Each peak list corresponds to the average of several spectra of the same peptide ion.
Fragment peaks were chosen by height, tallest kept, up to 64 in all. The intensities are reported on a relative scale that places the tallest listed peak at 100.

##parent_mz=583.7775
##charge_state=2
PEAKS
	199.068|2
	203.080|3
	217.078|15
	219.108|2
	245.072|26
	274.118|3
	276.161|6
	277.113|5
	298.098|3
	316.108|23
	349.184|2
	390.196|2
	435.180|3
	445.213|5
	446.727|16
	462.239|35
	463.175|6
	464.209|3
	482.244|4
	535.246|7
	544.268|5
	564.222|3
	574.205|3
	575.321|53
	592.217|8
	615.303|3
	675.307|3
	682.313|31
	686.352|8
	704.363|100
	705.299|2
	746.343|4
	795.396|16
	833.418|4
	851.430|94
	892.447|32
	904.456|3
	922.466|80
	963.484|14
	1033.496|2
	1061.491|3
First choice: DEAFEIWTR
Estimated confidence: almost certain, 99%
Lower-ranked matches: none close
Elemental formula: C53H75N13O17 | Bond coverage: 6 of 8 | From protein: Methylenetetrahydrofolate reductase (NADH) 1 (Q9SE94) | Residues: 541-549 | Stretches of unproven order: D1-E2, T8-R9
Interpreted peaks: 217.078 a2+; 219.108 int AF; 245.072 b2+; 276.161 y2+; 277.113 int FE; 298.098 b3-H2O+; 316.108 b3+; 390.196 int FEI; 435.180 a4+; 445.213 y3-NH3+; 462.239 y3+; 463.175 b4+; 564.222 a5+; 574.205 b5-H2O+; 575.321 y4+; 592.217 b5+; 686.352 y5-H2O+; 704.363 y5+; 705.299 b6+; 833.418 y6-H2O+; 851.430 y6+; 904.456 y7-H2O+; 922.466 y7+; 1033.496 y8-H2O+

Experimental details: The sample comes from Zea mays. Peptide fragmentation: CID.